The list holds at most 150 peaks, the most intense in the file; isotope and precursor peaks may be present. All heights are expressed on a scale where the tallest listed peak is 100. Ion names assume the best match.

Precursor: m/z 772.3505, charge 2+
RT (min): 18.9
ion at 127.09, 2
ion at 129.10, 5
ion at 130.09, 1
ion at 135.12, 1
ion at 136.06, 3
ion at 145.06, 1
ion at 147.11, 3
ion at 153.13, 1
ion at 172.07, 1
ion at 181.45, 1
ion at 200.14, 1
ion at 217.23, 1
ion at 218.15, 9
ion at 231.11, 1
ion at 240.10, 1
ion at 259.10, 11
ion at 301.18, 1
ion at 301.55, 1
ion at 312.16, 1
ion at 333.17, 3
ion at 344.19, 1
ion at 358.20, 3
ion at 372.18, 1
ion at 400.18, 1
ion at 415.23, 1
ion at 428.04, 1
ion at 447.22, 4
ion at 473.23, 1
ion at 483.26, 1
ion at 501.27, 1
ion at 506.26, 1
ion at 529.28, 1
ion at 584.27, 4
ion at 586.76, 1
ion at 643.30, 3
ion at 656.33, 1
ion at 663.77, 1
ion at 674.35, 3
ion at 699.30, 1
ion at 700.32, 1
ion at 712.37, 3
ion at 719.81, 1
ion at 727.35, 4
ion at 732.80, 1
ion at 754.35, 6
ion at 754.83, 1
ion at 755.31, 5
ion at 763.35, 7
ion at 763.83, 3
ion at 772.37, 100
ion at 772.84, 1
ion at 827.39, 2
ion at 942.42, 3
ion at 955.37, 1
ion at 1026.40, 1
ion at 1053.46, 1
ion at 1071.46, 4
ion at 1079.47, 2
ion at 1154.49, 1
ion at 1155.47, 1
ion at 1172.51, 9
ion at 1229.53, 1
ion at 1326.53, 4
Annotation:
| m/z | ion |
|---|---|
| 129.10 | y1-H2O |
| 130.09 | y1-NH3 |
| 145.06 | b2 |
| 147.11 | y1 |
| 172.07 | internal GN |
| 200.14 | y2-H2O |
| 218.15 | y2 |
| 231.11 | a3 |
| 259.10 | b3 |
| 333.17 | y3 |
| 344.19 | a4 |
| 372.18 | b4 |
| 447.22 | y4 |
| 473.23 | b5 |
| 584.27 | y5 |
| 586.76 | y10++ |
| 643.30 | y11++ |
| 663.77 | b12++ |
| 699.30 | b13++ |
| 700.32 | y12++ |
| 712.37 | y6 |
| 763.35 | p-H2O++ |
| 763.83 | p-NH3++ |
| 827.39 | y7 |
| 942.42 | y8 |
| 1053.46 | y9-H2O |
| 1071.46 | y9 |
| 1079.47 | b10-H2O |
| 1154.49 | y10-H2O |
| 1155.47 | y10-NH3 |
| 1172.51 | y10 |
| 1326.53 | b12 |
Candidates:
#1 SGNLTEDDKHNN[Deamidated]AK | 99%
Chemical formula: C61H98N20O27 | Theoretical neutral mass: 1542.6910 Da | Share of listed intensity explained: 39% | Bonds covered: 12 of 13 | Residues the ladder does not order: S1-G2

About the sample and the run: The material is from Homo sapiens. Conditions of this sample: strain: HCA2-hTert; material: primary fibroblasts; genotype: ATG7 knockout; treatment: heavy SILAC labeling (13C6 Arg, 13C6 Lys); time: 4 days of labeling; medium: SILAC MEM with 15% dialyzed FBS; setting: confluent quiescent culture. Proteolysis was carried out with trypsin. Fragmentation mode: HCD.